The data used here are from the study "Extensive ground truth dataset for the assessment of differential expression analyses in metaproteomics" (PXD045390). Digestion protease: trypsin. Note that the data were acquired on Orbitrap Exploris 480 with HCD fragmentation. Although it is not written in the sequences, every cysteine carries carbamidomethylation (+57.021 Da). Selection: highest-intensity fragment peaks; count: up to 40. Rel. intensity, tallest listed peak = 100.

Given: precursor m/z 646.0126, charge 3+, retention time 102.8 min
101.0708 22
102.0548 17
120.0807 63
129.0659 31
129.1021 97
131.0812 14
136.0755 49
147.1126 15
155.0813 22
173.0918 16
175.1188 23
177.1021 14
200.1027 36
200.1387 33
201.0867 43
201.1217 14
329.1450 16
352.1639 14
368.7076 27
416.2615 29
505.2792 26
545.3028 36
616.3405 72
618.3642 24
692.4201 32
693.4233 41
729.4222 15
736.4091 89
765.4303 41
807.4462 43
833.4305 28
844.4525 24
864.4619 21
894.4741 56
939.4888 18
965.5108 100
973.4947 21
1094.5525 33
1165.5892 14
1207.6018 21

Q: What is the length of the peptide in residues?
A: 17 residues.

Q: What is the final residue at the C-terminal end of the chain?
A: Arginine, written R.

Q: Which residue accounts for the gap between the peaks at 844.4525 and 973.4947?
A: The gap is 129.0422, which matches glutamate (E), residue mass 129.0426.

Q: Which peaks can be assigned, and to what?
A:
175.1188: y1+ +R
416.2615: y4+ +AVA
545.3028: y5+ +E
616.3405: y6+ +A
729.4222: y7+ +I
844.4525: y8+ +D
973.4947: y9+ +E
505.2792: b4+
864.4619: b7+ +PVY
1207.6018: b10+ +VED
101.0708: immonium Q
102.0548: immonium E
120.0807: immonium F
136.0755: immonium Y

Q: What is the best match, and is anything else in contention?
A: TKFQPVYVEDIAEAVAR
Confidence: 99%
Alternative assignments: none found

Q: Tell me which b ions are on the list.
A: b4, b7 and b10.

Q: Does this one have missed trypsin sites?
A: Yes, 1: after K2.

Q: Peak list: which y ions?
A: y1, y4, y5, y6, y7, y8 and y9.